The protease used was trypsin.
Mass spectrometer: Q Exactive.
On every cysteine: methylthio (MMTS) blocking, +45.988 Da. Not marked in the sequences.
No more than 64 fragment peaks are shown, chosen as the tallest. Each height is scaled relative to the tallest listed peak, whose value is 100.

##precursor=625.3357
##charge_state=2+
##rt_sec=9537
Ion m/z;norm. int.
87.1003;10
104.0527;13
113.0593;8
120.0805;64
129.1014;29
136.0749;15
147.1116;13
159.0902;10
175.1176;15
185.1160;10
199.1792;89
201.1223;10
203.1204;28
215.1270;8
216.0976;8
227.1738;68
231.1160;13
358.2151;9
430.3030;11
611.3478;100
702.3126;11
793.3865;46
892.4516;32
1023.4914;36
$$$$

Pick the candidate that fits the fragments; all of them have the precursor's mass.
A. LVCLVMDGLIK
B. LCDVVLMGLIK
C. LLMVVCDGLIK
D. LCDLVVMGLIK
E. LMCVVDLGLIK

Answer: C (LLMVVCDGLIK). The b and y ions that match come to 2 for A, 2 for B, 7 for C, 2 for D and 2 for E.

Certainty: fairly high, 90%
Ion assignments: 104.0527 M immonium, 129.1014 y1-H2O, 147.1116 y1, 199.1792 a2, 203.1204 int. MV-CO, 227.1738 b2, 231.1160 int. MV, 358.2151 b3, 430.3030 y4, 793.3865 y7, 892.4516 y8, 1023.4914 y9